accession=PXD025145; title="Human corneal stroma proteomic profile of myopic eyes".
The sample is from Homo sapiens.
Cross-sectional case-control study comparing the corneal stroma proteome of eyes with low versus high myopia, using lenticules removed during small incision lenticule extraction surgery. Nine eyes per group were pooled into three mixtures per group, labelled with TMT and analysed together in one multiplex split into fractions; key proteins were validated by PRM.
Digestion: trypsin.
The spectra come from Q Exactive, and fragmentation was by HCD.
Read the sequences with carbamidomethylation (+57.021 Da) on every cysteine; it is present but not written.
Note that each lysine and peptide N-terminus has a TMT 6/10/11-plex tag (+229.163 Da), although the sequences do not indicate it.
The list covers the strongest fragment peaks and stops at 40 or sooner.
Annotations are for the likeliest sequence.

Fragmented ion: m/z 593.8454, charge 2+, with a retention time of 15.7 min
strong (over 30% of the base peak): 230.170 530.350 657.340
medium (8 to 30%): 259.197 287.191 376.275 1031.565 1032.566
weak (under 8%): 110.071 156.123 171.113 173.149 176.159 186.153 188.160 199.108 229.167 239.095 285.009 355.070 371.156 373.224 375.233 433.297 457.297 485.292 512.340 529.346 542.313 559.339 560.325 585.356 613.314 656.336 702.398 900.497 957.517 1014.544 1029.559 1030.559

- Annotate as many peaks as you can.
  y1 (376.28) | y2 (433.30) | y3 (530.35) | y5 (702.40) | y7 (900.50) | b1 (287.19) | b3 (485.29) | b4 (542.31) | b5 (657.34) | y3-H2O (512.34) | a1 (259.20) | a3 (457.30) | internal PT-CO (171.11) | internal PT (199.11) | internal PTGD (371.16) | tag ion (230.17)

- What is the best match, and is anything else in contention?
  GPTGDPGK 99%

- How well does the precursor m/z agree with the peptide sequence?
  Error +0.3 ppm vs. calculated m/z 593.8452.